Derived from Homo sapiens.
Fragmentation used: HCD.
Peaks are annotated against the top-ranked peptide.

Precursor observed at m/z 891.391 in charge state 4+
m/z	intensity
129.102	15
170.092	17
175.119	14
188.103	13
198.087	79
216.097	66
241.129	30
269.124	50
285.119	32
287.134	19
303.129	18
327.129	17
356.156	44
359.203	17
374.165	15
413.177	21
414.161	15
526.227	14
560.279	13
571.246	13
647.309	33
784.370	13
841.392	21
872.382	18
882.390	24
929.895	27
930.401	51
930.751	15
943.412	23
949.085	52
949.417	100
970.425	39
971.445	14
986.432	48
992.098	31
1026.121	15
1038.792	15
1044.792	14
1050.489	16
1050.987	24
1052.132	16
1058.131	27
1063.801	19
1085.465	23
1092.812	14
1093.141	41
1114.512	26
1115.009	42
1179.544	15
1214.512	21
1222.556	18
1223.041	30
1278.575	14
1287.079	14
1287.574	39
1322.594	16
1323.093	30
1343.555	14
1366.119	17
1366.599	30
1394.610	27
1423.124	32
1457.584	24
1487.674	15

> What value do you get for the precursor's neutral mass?
It is 3561.535 Da, since (m/z − 1.00728) × 4 gives that value.

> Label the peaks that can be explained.
175.119 [y1] | 188.103 [a3] | 198.087 [b3-H2O] | 216.097 [b3] | 269.124 [b4-H2O] | 287.134 [b4] | 303.129 [internal SGGT] | 356.156 [b5-H2O] | 359.203 [y3] | 374.165 [b5] | 413.177 [b6-H2O] | 560.279 [y5] | 571.246 [b8-H2O] | 647.309 [y6] | 784.370 [y7] | 841.392 [y8] | 872.382 [y16++] | 929.895 [y17++] | 930.401 [y17++ 13C] | 949.085 [y28+++] | 949.417 [y28+++ 13C] | 970.425 [y9] | 986.432 [y18++] | 992.098 [y29+++] | 1044.792 [y31+++] | 1050.489 [y19++] | 1050.987 [y19++ 13C] | 1063.801 [y32+++] | 1085.465 [y10] | 1092.812 [y33+++] | 1093.141 [y33+++ 13C] | 1114.512 [y21++] | 1115.009 [y21++ 13C] | 1214.512 [y11] | 1222.556 [y23++] | 1278.575 [y24-NH3++] | 1287.079 [y24++] | 1287.574 [y24++ 13C] | 1322.594 [y25++] | 1323.093 [y25++ 13C] | 1343.555 [y12] | 1366.119 [y26++] | 1394.610 [y27++] | 1423.124 [y28++] | 1457.584 [y13] | 1487.674 [y29++]

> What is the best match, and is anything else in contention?
- GGTASGGTEGGSAESEGAKIDASKNEEDEGHSNSSPR (secure, 99%)

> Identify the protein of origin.
Heterogeneous nuclear ribonucleoprotein D0 (HNRNPD, Q14103), residues 49 to 85.

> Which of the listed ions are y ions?
y1, y3, y5, y6, y7, y8, y9, y10, y11, y12, y13, y16, y17, y18, y19, y21, y23, y24, y25, y26, y27, y28, y29, y31, y32 and y33.

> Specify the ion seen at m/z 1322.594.
Peak m/z 1322.594 -> y25++: the last 25 residues (AESEGAKIDASKNEEDEGHSNSSPR), charge 2+.

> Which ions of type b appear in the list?
b3, b4 and b5.